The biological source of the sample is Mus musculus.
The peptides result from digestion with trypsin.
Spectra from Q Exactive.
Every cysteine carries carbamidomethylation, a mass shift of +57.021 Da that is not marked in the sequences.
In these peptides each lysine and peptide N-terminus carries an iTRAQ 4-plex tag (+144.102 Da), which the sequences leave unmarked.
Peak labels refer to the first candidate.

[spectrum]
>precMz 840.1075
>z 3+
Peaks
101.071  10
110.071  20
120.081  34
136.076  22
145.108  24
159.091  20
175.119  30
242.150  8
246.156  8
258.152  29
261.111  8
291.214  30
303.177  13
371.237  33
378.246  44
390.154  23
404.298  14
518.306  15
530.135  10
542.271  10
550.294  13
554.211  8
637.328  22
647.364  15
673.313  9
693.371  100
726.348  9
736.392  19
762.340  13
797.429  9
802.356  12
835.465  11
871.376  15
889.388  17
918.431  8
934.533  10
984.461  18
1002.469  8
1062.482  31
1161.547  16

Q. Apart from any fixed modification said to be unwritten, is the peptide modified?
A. No, there is none to report.

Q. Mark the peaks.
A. 291.214 -> y1 | 378.246 -> y2 | 550.294 -> y4 | 637.328 -> y5 | 736.392 -> y6 | 835.465 -> y7 | 934.533 -> y8 | 542.271 -> b3 | 673.313 -> b4 | 802.356 -> b5 | 889.388 -> b6 | 1002.469 -> b7 | 693.371 -> y12-H2O++ | 871.376 -> b6-H2O | 984.461 -> b7-H2O | 242.150 -> int LQ | 101.071 -> immonium Q | 120.081 -> immonium F | 136.076 -> immonium Y | 145.108 -> cleaved tag

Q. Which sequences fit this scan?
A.
#1 YSFMESLLQNQVVVVSGDSK 99%

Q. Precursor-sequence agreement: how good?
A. Using the theoretical m/z of 840.1082, one obtains an error of -0.9 ppm.